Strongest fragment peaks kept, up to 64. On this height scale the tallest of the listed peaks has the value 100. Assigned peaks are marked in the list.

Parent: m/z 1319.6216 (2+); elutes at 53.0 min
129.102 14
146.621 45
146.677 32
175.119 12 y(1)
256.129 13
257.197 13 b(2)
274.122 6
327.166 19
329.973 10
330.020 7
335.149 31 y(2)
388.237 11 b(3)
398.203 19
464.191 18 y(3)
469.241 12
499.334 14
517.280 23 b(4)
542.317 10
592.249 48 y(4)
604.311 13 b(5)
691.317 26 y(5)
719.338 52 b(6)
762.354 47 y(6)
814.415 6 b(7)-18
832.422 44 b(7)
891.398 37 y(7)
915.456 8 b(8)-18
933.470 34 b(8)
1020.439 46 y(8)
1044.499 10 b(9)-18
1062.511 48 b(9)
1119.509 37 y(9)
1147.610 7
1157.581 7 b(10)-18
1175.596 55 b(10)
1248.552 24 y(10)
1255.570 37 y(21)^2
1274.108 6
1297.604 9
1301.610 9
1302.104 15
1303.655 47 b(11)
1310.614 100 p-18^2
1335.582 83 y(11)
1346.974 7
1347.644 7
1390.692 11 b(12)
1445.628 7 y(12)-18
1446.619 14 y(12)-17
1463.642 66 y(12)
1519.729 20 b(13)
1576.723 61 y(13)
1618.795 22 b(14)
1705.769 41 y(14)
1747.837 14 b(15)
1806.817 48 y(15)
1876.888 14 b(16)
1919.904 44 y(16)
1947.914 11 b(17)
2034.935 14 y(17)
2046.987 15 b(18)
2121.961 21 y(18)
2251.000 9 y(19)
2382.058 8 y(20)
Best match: KKMESDLTQ(+0.98)LQSEVEEAVQEC(+57.02)R
Est. probability: 0.99
Alternative assignments: none close
Modifications: deamidation on Q9 and carbamidomethylation on C21
Elemental formula: C107H180N30O43S2
Precursor mass error: +0.9 ppm
Backbone bonds with an ion: 21 of 21
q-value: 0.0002
Source protein: Myosin-6 (MYH6, P13533)
Location: 1730-1751
Taxon: Homo sapiens
Order not shown by the fragments: none

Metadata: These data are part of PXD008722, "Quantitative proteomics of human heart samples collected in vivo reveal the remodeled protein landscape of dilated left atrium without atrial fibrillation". Taxonomy: Homo sapiens. Experimental condition: material: right atrium biopsy; clinical group: mitral valve regurgitation; fraction: 10. The digest was prepared with trypsin. Instrument: Q Exactive, HCD.